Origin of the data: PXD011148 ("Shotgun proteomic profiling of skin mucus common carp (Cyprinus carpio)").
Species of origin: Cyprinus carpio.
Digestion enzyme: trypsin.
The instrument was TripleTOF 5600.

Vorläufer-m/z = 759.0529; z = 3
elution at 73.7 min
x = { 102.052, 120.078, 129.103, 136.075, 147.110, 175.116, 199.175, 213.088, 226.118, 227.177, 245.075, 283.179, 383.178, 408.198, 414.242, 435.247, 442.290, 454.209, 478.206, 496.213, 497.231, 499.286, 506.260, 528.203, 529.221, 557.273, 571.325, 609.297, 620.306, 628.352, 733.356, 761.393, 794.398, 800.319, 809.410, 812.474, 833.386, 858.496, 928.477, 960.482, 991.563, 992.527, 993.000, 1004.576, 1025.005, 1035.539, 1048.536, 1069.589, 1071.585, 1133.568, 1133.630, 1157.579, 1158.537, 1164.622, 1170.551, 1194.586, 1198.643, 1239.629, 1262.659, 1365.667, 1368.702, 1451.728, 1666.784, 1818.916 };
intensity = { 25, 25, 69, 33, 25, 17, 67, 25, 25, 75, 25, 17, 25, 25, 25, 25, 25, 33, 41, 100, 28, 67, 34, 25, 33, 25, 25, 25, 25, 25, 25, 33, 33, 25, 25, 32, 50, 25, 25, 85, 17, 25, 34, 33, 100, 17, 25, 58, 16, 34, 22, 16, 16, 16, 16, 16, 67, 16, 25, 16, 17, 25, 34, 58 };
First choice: LLETSNNQLEEQIKEALM[Oxidation]R (prob. 90%)
Mods: oxidation on M18
Theoretical neutral mass: 2274.1526 Da
Error: -6.9 ppm
Backbone bonds with an ion: 8 of 18
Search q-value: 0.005
Measured neutral mass: 2274.137 Da
Residues whose order the peaks leave open: S5-N6, N7-L9, Q12-A16, L17-M18
Fragment assignments:
175.116	y1
435.247	y3
1004.576	y8
1262.659	y10
809.410	y13++
1818.916	y15
960.482	y16++
1025.005	y17++
227.177	b2
571.325	y5-CH4SO
858.496	y7-H2O
1198.643	y10-CH4SO